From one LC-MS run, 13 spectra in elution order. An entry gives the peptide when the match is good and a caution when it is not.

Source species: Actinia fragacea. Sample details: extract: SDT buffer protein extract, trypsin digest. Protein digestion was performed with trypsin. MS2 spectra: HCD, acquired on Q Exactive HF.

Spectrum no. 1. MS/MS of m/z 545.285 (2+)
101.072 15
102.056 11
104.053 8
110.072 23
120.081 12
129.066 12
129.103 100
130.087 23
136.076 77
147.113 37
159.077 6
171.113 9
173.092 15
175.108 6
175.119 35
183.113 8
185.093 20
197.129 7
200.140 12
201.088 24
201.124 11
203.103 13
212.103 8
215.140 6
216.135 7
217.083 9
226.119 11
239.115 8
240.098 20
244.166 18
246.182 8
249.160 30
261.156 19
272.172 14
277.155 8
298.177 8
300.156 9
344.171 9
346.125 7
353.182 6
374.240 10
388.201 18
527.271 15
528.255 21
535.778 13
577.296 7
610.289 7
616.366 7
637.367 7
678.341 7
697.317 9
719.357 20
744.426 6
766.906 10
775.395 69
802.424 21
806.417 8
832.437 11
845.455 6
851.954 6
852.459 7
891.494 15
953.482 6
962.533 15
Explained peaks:
  147.11 y1
  261.16 y2
  374.24 y3
  719.36 y6
  832.44 y7
  129.10 y1-18
  130.09 y1-17
  239.12 b2-18
  240.10 b2-17
  353.18 b3-17
  697.32 b6-18
  101.07 a1
  535.78 parent-18^2
  102.06 E immonium
Ranked matches:
- QQLSEELNK at M+1 (very high)

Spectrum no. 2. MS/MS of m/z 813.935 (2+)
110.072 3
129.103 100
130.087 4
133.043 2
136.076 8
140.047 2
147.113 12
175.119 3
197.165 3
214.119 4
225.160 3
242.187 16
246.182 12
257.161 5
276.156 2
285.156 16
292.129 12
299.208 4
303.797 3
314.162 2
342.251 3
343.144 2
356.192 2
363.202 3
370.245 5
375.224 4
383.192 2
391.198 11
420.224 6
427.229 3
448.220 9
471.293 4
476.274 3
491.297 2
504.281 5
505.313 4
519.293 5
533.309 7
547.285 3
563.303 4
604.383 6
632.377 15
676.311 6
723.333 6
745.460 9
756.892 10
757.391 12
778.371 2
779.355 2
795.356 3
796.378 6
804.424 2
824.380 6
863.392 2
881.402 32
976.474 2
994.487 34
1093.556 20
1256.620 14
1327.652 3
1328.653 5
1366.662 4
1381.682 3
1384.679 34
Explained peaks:
  147.11 y1
  246.18 y2
  375.22 y3
  476.27 y4
  563.30 y5
  723.33 y6
  824.38 y7
  881.40 y8
  994.49 y9
  1093.56 y10
  547.29 y10^2
  1256.62 y11
  1327.65 y12
  1384.68 y13
  756.89 y14^2
  242.19 b2
  299.21 b3
  370.25 b4
  533.31 b5
  632.38 b6
  745.46 b7
  129.10 y1-18
  130.09 y1-17
  863.39 y8-18
  976.47 y9-18
  1366.66 y13-18
  225.16 b2-17
  342.25 a4
  505.31 a5
  604.38 a6
  804.42 parent-18^2
  257.16 internal-KGA
  292.13 internal-GAY
  391.20 internal-GAYV
  420.22 internal-KGAY
  133.04 C(cam) immonium
  136.08 Y immonium
  757.39 y14^2 iso1
  1328.65 y12 iso1
Ranked matches:
- LKGAYVIGTC[Carbamidomethyl]STEVK at M+1 (very high)

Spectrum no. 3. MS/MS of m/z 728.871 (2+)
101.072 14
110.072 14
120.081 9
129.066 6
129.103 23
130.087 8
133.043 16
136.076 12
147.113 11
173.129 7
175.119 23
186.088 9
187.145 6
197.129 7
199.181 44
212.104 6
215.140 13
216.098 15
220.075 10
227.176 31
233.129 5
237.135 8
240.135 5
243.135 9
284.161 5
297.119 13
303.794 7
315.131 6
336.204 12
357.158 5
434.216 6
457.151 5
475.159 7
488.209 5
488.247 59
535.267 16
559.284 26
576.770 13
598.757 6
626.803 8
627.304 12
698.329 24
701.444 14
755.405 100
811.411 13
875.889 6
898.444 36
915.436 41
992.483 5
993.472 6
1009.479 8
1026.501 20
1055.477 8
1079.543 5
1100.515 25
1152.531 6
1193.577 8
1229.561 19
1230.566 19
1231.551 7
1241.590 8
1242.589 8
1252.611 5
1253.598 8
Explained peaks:
  175.12 y1
  434.22 y3
  535.27 y4
  698.33 y5
  811.41 y6
  898.44 y7
  1026.50 y8
  1241.59 y10
  215.14 b2
  1009.48 y8-17
  197.13 b2-18
  284.16 b3-18
  627.30 b6-18
  187.15 a2
  101.07 Q immonium
  133.04 C(cam) immonium
  136.08 Y immonium
  1242.59 y10 iso1
Ranked matches:
- LTSQQSIYTC[Carbamidomethyl]VR at M+1 (very high)

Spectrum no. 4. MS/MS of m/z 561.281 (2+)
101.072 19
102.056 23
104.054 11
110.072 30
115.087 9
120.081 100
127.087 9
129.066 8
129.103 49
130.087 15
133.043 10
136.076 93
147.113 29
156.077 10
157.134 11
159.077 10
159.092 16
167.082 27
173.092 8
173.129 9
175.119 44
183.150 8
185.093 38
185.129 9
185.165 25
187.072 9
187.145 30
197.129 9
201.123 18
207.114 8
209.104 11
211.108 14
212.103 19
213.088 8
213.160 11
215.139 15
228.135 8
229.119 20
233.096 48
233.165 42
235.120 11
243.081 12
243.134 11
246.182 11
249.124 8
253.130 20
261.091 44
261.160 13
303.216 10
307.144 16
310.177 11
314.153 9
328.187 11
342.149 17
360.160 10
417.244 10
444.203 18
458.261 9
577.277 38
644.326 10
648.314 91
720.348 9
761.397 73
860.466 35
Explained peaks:
  175.12 y1
  417.24 y3
  577.28 y4
  648.31 y5
  761.40 y6
  860.47 y7
  261.09 b2
  360.16 b3
  243.08 b2-18
  342.15 b3-18
  102.06 a1
  233.10 a2
  104.05 M immonium
  133.04 C(cam) immonium
Ranked matches:
- EMVLAC[Carbamidomethyl]LER at M+1 (very high)

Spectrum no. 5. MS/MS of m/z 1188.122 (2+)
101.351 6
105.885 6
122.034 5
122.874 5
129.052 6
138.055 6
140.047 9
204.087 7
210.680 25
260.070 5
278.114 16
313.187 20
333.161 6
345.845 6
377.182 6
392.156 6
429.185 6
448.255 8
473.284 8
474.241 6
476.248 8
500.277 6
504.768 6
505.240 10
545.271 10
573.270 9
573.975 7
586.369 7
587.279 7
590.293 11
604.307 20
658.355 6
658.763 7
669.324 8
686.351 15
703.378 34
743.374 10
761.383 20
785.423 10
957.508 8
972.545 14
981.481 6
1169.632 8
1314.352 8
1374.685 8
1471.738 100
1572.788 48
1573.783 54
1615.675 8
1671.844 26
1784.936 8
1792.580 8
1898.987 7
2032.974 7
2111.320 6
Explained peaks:
  473.28 y4
  586.37 y5
  972.55 y8
  1374.69 y12
  1471.74 y13
  1572.79 y14
  1671.84 y15
  1784.94 y16
  1898.99 y17
  313.19 b3
  476.25 b4
  590.29 b5
  703.38 b6
  573.27 b5-17
  686.35 b6-17
  785.42 b7-17
  448.26 a4
  278.11 internal-NY
  377.18 internal-VNY
  392.16 internal-NYN
  505.24 internal-NYNL
  1573.78 y14 iso1
Ranked matches:
- VVNYNLVTPGETDEEKLLNAR at M+1 (very high)

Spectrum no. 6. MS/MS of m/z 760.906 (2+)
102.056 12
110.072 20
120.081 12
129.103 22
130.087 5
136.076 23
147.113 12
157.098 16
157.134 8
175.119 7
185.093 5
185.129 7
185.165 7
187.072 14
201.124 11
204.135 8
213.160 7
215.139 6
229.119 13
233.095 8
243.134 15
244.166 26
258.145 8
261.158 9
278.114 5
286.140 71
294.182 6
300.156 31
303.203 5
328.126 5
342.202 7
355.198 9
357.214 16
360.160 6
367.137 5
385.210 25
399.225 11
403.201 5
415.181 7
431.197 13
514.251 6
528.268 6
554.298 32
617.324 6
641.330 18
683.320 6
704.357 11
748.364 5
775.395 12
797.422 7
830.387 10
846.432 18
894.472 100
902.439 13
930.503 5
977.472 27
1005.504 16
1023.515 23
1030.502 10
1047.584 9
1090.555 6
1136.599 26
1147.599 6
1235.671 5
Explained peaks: -
Ranked matches: not identified

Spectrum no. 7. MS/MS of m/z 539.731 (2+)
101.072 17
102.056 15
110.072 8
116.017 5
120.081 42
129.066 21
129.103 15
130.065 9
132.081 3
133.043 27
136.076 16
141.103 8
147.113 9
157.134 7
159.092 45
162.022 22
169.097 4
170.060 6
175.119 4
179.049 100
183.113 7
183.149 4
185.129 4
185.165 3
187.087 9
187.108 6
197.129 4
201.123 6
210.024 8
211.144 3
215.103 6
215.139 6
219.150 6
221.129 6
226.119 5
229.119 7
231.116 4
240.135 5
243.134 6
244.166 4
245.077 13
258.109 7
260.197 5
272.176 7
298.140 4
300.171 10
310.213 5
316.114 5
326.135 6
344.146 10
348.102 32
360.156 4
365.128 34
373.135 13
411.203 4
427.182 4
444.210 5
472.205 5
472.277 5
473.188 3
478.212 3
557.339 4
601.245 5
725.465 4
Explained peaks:
  179.05 y1
  365.13 y2
  478.21 y3
  129.07 b2
  258.11 b3
  373.14 b4
  472.21 b5
  601.25 b6
  101.07 a2
  444.21 a5
  316.11 internal-AED
  326.14 internal-EDV-18
  344.15 internal-EDV
  473.19 internal-EDVE
  102.06 E immonium
  133.04 C(cam) immonium
  159.09 W immonium
Ranked matches:
- GAEDVELWC[Carbamidomethyl] (very high)
Peptide ends: one end was not made by the enzyme

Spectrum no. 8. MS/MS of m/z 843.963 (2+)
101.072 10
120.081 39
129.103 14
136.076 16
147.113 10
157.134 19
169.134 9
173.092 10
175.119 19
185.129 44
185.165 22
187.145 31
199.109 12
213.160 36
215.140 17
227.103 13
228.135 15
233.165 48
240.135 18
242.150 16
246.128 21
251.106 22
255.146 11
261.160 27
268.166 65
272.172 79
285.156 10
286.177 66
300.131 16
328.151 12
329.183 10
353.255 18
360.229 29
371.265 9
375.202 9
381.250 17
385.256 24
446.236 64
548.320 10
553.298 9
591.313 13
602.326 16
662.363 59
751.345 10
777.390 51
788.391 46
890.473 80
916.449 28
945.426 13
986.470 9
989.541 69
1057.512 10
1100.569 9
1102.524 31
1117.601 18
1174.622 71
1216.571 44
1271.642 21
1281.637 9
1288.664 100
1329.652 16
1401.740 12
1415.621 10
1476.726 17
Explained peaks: -
Ranked matches: no confident match

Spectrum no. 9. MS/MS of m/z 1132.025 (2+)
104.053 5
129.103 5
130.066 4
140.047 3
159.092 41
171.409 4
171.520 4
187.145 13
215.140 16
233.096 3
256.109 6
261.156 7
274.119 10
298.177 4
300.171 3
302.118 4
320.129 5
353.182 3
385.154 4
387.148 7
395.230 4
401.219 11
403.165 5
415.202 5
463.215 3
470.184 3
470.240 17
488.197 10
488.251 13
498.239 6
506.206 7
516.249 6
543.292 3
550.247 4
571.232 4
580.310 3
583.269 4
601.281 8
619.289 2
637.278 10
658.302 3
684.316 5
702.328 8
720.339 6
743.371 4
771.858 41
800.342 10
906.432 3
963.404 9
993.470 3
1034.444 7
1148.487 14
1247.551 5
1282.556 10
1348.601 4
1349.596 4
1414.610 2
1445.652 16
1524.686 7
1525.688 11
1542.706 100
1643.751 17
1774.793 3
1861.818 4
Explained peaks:
  261.16 y2
  463.22 y4
  550.25 y5
  637.28 y6
  800.34 y7
  963.40 y8
  1034.44 y9
  1148.49 y10
  1247.55 y11
  1348.60 y12
  1445.65 y13
  1542.71 y14
  771.86 y14^2
  1643.75 y15
  1774.79 y16
  1861.82 y17
  215.14 b2
  401.22 b3
  488.25 b4
  619.29 b5
  720.34 b6
  129.10 y1-18
  1524.69 y14-18
  1525.69 y14-17
  470.24 b4-18
  601.28 b5-18
  702.33 b6-18
  187.15 a2
  233.10 internal-MT
  256.11 internal-WS-18
  274.12 internal-WS
  298.18 internal-PTV
  300.17 internal-IW
  302.12 internal-SMT-18
  320.13 internal-SMT
  395.23 internal-PPTV
  506.21 internal-WSMT
  580.31 internal-PPTVNA
  104.05 M immonium
  159.09 W immonium
  1349.60 y12 iso1
Ranked matches:
- TIWSMTPPTVNAYYSSSDNK at M+1 (very high)

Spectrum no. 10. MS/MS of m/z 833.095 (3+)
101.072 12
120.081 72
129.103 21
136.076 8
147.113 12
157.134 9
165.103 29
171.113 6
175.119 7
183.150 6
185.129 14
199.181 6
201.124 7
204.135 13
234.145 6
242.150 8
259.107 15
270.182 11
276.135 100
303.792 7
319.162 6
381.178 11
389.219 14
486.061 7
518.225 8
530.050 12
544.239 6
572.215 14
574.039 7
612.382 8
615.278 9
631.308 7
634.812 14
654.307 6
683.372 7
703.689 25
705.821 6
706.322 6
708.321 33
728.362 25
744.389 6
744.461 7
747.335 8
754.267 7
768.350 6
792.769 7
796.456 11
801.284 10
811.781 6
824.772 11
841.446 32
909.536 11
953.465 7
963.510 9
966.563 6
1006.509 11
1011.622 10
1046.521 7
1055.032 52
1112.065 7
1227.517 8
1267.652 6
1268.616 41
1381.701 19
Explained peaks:
  147.11 y1
  654.31 y5
  768.35 y6
  683.37 b6
  796.46 b7
  909.54 b8
  129.10 y1-18
  101.07 Q immonium
  120.08 F immonium
  136.08 Y immonium
Ranked matches:
- KDTPQIIIITFDDDINTENYK at M+1 (moderate)

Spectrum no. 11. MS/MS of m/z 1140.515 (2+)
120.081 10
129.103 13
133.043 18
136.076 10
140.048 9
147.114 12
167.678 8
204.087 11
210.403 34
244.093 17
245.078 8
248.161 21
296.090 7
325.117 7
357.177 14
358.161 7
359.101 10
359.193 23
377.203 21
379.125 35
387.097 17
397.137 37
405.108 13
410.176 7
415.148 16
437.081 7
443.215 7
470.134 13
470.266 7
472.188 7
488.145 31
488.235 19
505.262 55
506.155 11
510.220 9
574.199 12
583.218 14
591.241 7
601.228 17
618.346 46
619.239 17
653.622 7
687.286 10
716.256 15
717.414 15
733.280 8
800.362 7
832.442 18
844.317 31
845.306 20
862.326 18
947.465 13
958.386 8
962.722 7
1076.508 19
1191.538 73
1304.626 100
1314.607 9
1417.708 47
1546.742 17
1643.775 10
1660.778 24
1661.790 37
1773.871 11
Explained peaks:
  147.11 y1
  248.16 y2
  377.20 y3
  505.26 y4
  618.35 y5
  717.41 y6
  832.44 y7
  947.47 y8
  1076.51 y9
  1191.54 y10
  1304.63 y11
  1417.71 y12
  1546.74 y13
  1660.78 y14
  1773.87 y15
  245.08 b2
  405.11 b3
  506.16 b4
  619.24 b5
  733.28 b6
  862.33 b7
  129.10 y1-18
  359.19 y3-18
  488.24 y4-17
  1643.78 y14-17
  387.10 b3-18
  488.15 b4-18
  601.23 b5-18
  716.26 b6-17
  844.32 b7-18
  845.31 b7-17
  958.39 b8-17
  591.24 a5
  244.09 internal-NE
  357.18 internal-LNE
  358.16 internal-LDE
  443.22 internal-DDVI
  133.04 C(cam) immonium
  1661.79 y14 iso1
Ranked matches:
- EDC[Carbamidomethyl]TLNEILDEDDVIQETK at M+1 (very high)

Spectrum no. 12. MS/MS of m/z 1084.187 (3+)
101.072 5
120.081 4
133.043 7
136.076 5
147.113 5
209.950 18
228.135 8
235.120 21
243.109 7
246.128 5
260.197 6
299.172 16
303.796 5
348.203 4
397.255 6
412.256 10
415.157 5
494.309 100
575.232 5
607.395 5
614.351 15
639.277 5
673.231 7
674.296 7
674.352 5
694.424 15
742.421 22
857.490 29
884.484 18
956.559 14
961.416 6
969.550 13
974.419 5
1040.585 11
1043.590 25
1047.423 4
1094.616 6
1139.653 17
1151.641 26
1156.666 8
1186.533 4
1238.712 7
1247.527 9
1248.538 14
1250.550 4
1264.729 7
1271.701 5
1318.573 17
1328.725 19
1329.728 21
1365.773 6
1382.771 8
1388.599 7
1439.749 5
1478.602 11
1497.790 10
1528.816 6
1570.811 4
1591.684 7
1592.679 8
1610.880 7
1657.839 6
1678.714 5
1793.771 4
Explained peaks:
  147.11 y1
  260.20 y2
  397.26 y3
  494.31 y4
  607.40 y5
  694.42 y6
  857.49 y7
  956.56 y8
  1043.59 y9
  1156.67 y10
  1271.70 y11
  1328.73 y12
  1570.81 y14
  1657.84 y15
  575.23 b6
  674.30 b7
  974.42 b9
  1247.53 b11
  1318.57 b12
  1478.60 b13
  1591.68 b14
  1678.71 b15
  1139.65 y10-17
  1439.75 y13-17
  235.12 internal-PH
  243.11 internal-NQ
  348.20 internal-IPH
  415.16 internal-NQGD
  101.07 Q immonium
  133.04 C(cam) immonium
  136.08 Y immonium
  1248.54 b11 iso1
  1329.73 y12 iso1
  1592.68 b14 iso1
Ranked matches:
- SDDSGLVYHC[Carbamidomethyl]LAC[Carbamidomethyl]LSNQGDLSVYSIPHLK at M+2 (very high)

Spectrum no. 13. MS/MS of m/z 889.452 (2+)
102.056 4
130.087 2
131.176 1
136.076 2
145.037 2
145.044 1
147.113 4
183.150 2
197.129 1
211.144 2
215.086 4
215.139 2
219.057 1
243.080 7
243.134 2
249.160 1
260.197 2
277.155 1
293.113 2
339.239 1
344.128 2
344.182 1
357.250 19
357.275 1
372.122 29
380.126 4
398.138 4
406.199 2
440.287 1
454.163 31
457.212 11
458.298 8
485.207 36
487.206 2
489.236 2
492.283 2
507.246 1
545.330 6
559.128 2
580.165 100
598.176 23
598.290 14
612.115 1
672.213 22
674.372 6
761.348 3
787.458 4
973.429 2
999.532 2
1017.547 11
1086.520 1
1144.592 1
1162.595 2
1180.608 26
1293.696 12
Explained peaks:
  147.11 y1
  260.20 y2
  357.25 y3
  458.30 y4
  545.33 y5
  674.37 y6
  787.46 y7
  1017.55 y9
  1180.61 y10
  1293.70 y11
  243.08 b2
  372.12 b3
  485.21 b4
  598.29 b5
  761.35 b6
  130.09 y1-17
  339.24 y3-18
  440.29 y4-18
  999.53 y9-18
  1162.60 y10-18
  973.43 b8-18
  1086.52 b9-18
  215.09 a2
  344.13 a3
  457.21 a4
  183.15 internal-PL-28
  197.13 internal-TL-18
  211.14 internal-PL
  215.14 internal-TL
  243.13 internal-EI
  249.16 internal-IY-28
  277.16 internal-IY
  293.11 internal-YE
  344.18 internal-ETL
  406.20 internal-IYE
  507.25 internal-IYET
  102.06 E immonium
  136.08 Y immonium
Ranked matches:
- C[Pyro-carbamidomethyl]VEIIYETLESTPLK (moderate)